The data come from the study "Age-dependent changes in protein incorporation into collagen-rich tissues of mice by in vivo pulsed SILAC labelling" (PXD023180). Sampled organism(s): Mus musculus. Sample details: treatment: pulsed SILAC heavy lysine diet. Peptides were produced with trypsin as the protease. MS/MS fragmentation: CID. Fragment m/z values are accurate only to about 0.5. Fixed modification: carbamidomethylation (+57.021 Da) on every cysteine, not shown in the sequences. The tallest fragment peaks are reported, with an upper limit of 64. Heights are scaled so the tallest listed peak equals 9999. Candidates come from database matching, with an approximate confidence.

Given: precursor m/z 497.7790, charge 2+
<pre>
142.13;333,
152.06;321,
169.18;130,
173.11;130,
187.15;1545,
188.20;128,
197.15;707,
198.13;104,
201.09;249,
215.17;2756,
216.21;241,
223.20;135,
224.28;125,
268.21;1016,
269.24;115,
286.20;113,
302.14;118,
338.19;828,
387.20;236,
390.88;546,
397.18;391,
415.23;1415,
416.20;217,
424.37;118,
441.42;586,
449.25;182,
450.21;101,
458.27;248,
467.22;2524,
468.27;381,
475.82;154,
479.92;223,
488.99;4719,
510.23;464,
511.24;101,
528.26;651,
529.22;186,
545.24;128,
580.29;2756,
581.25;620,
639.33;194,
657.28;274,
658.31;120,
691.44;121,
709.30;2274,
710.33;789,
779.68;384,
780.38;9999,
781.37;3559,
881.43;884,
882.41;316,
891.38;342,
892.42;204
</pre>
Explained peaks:
187.15,a2
197.15,b2-18
215.17,b2
268.21,b3-18
338.19,y3
387.20,a4
390.88,y7(2+)
397.18,b4-18
415.23,b4
416.20,b4 iso1
441.42,y8(2+)
467.22,y4
468.27,y4 iso1
488.99,prec-18(2+)
510.23,b5-18
511.24,b5-18 iso1
528.26,b5
529.22,b5 iso1
580.29,y5
581.25,y5 iso1
657.28,b6
658.31,b6 iso1
709.30,y6
710.33,y6 iso1
780.38,y7
781.37,y7 iso1
881.43,y8
882.41,y8 iso1
Ranked matches:
1. LTAEIENAK[Label:13C(6)] 99%
Monoisotopic mass: 993.5438 Da
Error: -0.4 ppm
Cleavages seen: 6 of 8
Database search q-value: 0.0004
Measured neutral mass: 993.543 Da
Residues the ladder does not order: N7-K9